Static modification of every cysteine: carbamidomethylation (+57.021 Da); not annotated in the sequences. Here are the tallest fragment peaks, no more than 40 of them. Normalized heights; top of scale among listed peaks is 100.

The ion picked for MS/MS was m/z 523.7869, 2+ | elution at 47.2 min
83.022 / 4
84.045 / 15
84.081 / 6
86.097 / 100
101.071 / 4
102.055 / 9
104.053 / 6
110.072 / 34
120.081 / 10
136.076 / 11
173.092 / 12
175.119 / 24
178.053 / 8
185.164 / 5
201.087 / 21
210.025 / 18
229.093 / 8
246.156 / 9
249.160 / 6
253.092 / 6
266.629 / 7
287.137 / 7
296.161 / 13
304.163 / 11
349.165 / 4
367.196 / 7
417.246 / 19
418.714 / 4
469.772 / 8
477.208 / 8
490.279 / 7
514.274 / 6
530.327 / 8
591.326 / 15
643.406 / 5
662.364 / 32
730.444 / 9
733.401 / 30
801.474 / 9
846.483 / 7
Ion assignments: 86.10 -> L/I immonium; 662.36 -> y6; 733.40 -> y7; 175.12 -> y1; 201.09 -> b2; 591.33 -> y5; 84.05 -> E-H2O immonium; 296.16 -> b3-H2O; 173.09 -> a2; 102.06 -> a1; 367.20 -> b4-H2O; 846.48 -> y8; 490.28 -> y4; 104.05 -> M immonium
What it could be:
* EALAATAMLR | 99%
Monoisotopic mass: 1045.5590 Da; Matched intensity: 56%; Bond coverage: 6 of 9; From protein: Probable phosphoketolase (slr0453, P74690); Location: 650-659; Order not fixed by the main ion series: E1-A2, A7-L9

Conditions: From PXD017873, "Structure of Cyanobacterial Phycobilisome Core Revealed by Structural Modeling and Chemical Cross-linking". Origin (species): Synechocystis sp. PCC 6803 substr. GT-S. Recorded for this sample: treatment: BS3 chemical cross-linking. Protease: trypsin. Acquisition was done on Q Exactive HF.